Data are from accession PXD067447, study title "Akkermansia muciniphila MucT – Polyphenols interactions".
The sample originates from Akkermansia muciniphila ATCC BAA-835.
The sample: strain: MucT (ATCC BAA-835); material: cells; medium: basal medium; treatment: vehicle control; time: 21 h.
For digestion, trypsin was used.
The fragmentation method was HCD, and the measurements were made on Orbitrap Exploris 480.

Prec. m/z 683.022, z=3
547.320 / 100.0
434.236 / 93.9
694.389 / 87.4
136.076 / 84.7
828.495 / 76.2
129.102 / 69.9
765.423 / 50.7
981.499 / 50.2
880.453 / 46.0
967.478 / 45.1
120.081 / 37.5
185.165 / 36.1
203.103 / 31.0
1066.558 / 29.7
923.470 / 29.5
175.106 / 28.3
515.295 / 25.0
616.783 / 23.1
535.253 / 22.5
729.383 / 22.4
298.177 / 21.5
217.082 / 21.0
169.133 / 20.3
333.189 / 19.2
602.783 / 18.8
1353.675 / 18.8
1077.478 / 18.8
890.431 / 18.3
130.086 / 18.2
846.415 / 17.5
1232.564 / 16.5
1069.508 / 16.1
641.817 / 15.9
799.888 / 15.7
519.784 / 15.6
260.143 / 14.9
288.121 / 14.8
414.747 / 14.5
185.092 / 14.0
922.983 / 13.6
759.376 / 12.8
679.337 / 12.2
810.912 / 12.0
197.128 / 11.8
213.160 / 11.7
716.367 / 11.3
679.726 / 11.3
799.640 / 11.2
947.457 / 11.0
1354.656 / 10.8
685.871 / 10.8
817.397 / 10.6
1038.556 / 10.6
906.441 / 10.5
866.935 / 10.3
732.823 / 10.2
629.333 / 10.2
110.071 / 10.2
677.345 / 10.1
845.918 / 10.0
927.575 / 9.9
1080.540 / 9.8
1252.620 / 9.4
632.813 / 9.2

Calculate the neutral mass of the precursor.
In daltons, 2046.044, from (m/z − 1.00728) × 3.

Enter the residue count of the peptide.
A total of 19 residues.

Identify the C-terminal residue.
Arginine (R)

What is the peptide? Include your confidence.
TTLITHQDGVTDAFLTTGR
ID confidence: high, 99%

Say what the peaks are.
imm H 110.071; imm F 120.081; a2 175.106; b2-H2O 185.092; b2 203.103; internal TD 217.082; internal TDA 288.121; b3-H2O 298.177; y3 333.189; y4 434.236; y5 547.320; b12-H2O^2+ 632.813; b12^2+ 641.817; y6 694.389; y14^2+ 759.376; y7 765.423; y8 880.453; y17^2+ 922.983; b9 967.478; y9 981.499; a10 1038.556; b10 1066.558; y12 1252.620; b13 1353.675